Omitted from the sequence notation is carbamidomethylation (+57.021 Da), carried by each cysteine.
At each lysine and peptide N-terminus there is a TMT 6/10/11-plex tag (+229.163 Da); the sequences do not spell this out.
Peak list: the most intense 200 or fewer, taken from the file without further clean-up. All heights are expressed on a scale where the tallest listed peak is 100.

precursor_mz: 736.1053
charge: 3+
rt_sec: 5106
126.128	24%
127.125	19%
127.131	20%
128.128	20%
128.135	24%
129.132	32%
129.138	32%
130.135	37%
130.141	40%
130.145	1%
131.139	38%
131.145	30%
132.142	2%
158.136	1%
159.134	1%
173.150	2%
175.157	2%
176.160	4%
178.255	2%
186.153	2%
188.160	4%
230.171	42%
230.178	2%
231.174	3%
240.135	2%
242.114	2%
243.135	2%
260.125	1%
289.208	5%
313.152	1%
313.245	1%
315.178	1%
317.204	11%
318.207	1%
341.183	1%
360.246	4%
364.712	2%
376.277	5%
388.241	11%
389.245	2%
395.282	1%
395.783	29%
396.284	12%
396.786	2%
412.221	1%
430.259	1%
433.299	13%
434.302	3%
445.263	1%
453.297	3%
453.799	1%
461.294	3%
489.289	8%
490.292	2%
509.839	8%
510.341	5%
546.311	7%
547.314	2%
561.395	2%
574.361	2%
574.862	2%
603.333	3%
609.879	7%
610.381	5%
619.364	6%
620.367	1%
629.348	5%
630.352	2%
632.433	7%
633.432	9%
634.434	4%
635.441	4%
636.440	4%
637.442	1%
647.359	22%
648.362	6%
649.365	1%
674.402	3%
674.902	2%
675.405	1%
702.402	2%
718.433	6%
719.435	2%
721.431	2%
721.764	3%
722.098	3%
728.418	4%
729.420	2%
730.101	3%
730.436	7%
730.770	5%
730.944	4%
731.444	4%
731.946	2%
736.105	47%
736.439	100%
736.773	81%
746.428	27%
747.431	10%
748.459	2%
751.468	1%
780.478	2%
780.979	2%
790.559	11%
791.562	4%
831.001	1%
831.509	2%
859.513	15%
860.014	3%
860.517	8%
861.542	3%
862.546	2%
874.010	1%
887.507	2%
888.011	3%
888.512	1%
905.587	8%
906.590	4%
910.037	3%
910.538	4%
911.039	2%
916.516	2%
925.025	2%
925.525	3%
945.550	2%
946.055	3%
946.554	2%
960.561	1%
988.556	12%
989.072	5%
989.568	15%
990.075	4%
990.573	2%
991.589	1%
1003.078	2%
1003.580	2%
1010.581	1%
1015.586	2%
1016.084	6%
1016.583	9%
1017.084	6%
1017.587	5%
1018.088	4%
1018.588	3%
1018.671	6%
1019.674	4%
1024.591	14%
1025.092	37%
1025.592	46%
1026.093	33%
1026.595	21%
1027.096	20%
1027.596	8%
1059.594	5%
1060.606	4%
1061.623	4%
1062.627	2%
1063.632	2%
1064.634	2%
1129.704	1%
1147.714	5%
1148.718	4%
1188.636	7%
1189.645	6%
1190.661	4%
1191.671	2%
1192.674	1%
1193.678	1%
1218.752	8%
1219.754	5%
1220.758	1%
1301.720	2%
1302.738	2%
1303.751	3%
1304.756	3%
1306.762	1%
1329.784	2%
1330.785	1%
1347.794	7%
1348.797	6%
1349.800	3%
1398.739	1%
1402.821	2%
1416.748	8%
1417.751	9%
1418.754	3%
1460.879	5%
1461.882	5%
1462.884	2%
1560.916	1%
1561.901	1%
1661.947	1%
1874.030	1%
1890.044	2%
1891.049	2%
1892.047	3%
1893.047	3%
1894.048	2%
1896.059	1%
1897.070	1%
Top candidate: SATGTVIEAELDKGK (99%)
Elemental formula: C88[13C]12H171N20[15N]3O31 | Calculated mass: 2205.2825 Da | Precursor error: +5.2 ppm | Matched intensity: 74% | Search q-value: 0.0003 | Protein match: Translation initiation factor IF-2 (infB, Q24UI6) | Location: 646-660
Annotated peaks:
precursor 3+ isotope	736.44
precursor 3+ 2nd isotope	736.77
precursor 3+	736.11
whole tag	230.17
reporter ion	130.14
reporter ion	131.14
reporter ion	130.14
reporter ion	129.13
reporter ion	129.14
reporter ion	131.15
y_3 2+	395.78
b_6	746.43
reporter ion	128.14
reporter ion	126.13
b_5	647.36
reporter ion	127.13
reporter ion	128.13
reporter ion	127.13
b_7	859.51
b_8 isotope	989.57
y_2	433.30
b_8	988.56
y_3 2+ isotope	396.28
b_1	317.20
b_2	388.24
y_3	790.56
b_6 isotope	747.43
b_12 isotope	1417.75
b_3	489.29
y_5 2+	509.84
b_7 isotope	860.52
b_12	1416.75
y_7	1218.75
y_4	905.59
precursor-NH3 3+	730.44
y_8	1347.79
y_7 2+	609.88
b_4	546.31
b_10	1188.64
y_5	1018.67
b_5 isotope	648.36
a_6	718.43
b_10 isotope	1189.65
y_8 isotope	1348.80
a_5	619.36
y_9 isotope	1461.88
precursor-NH3 3+ isotope	730.77
y_7 2+ isotope	610.38
y_7 isotope	1219.75
a_1	289.21
y_1	376.28
b_5-H2O	629.35
y_5 2+ isotope	510.34
b_9	1059.59
y_9	1460.88
y_6	1147.71
a_2	360.25
y_3 isotope	791.56
b_6-H2O	728.42
b_9 isotope	1060.61
y_4 isotope	906.59
y_6 isotope	1148.72
y_5 isotope	1019.67
y_13 2+ isotope	910.54
y_13 2+	910.04
y_8 2+	674.40
whole tag isotope	231.17
b_12 2nd isotope	1418.75
a_3	461.29
y_14 2+ isotope	946.06
y_4 2+	453.30
precursor-H2O 3+	730.10
y_8 2nd isotope	1349.80
y_2 isotope	434.30
b_13 2+ isotope	888.01
y_8 2+ isotope	674.90
y_10 2+	780.48
b_13 2+	887.51
y_6 2+	574.36
y_8-H2O	1329.78
b_8 2nd isotope	990.57
y_10 2+ isotope	780.98
y_13 2+ 2nd isotope	911.04
internal IE	243.14
y_14 2+	945.55
a_6 isotope	719.44
b_4 isotope	547.31
b_3 isotope	490.29
y_11 2+ isotope	831.51
y_3 2+ 2nd isotope	396.79
y_14 2+ 2nd isotope	946.55
reporter ion isotope	132.14
b_5-H2O isotope	630.35
b_2 isotope	389.25
b_11	1301.72
internal TGT-H2O	242.11
y_6 2+ isotope	574.86
y_9 2nd isotope	1462.88
b_6-H2O isotope	729.42
y_8 2+ 2nd isotope	675.41
y_11 2+	831.00
y_7 2nd isotope	1220.76
a_5 isotope	620.37
b_13 2+ 2nd isotope	888.51
y_8-H2O isotope	1330.79
b_5 2nd isotope	649.37
b_12-H2O	1398.74
reporter ion	130.15
y_6-H2O	1129.70
internal TGT	260.13
y_4 2+ isotope	453.80
b_1 isotope	318.21
a_8	960.56

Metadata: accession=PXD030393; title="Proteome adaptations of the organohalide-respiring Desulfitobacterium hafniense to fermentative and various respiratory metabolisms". Sample organism: Desulfitobacterium hafniense DCB-2. The protease used was trypsin. The mass spectrometer used was Orbitrap Fusion Lumos, with HCD as the fragmentation method.